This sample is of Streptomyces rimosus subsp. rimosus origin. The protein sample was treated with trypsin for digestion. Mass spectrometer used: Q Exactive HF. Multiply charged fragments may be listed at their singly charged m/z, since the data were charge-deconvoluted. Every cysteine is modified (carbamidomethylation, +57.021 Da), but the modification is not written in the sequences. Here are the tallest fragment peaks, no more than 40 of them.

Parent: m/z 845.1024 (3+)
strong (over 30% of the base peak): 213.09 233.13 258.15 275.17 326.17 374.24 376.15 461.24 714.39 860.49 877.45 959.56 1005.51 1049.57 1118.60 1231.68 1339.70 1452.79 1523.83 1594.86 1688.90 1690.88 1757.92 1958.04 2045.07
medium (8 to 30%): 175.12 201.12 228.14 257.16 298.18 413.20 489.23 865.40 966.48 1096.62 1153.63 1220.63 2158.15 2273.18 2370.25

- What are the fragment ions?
  275.17 (y2), 374.24 (y3), 860.49 (y8), 959.56 (y9), 1096.62 (y10), 1153.63 (y11), 1339.70 (y13), 1452.79 (y14), 1523.83 (y15), 1594.86 (y16), 1757.92 (y17), 1958.04 (y19), 2045.07 (y20), 2158.15 (y21), 2273.18 (y22), 2370.25 (y23), 376.15 (b3), 489.23 (b4), 257.16 (y2-H2O), 258.15 (y2-NH3), 233.13 (a2), 461.24 (a4), 201.12 (int. IS), 213.09 (int. PD), 228.14 (int. VQ), 326.17 (int. PDI), 413.20 (int. PDIS)

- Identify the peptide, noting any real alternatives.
  YPDISSLYAAIGEGHVTAQSVVQK (confidence 99%)

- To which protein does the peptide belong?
  Bifunctional (P)ppGpp synthase/hydrolase relA (relA2, A0ABY3ZFJ8), residues 632 to 655.

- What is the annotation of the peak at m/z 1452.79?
  m/z 1452.79 is identified as y14, representing the last 14 residues (IGEGHVTAQSVVQK), charge 1+.

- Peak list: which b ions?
  b3 and b4.